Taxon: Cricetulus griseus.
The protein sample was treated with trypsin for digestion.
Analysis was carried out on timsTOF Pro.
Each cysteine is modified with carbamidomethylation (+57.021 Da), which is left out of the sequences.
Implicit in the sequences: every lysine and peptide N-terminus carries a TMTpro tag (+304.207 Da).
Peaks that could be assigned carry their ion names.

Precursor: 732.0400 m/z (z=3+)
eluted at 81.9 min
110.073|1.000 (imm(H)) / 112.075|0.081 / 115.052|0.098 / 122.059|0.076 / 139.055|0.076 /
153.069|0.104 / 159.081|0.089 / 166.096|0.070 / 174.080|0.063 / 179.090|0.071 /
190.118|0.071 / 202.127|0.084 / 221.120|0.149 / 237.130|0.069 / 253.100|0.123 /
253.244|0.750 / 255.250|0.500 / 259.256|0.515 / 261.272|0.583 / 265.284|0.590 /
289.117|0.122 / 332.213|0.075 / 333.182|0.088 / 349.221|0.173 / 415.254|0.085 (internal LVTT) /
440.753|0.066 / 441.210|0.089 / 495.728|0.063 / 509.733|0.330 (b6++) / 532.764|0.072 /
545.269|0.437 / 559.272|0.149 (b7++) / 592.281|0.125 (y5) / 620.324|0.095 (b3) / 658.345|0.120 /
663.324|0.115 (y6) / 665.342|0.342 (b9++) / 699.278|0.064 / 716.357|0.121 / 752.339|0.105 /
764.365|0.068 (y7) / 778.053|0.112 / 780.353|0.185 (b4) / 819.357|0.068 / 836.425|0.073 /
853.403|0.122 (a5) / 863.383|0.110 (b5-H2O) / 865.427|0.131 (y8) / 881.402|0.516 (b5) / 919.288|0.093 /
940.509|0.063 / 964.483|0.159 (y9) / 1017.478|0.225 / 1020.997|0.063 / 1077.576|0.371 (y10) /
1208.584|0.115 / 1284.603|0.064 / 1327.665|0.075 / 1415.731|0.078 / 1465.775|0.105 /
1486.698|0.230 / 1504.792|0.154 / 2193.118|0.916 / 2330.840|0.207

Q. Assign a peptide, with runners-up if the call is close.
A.
1. EEGCTHVLVTTACGSLR (confidence 0.90)

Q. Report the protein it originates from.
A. S-methyl-5'-thioadenosine phosphorylase (MTAP, G3I0I7), residues 70 to 86.

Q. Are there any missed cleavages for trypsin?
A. No missed sites.

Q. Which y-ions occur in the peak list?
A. y5, y6, y7, y8, y9 and y10.

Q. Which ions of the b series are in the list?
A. b3, b4, b5, b6, b7 and b9.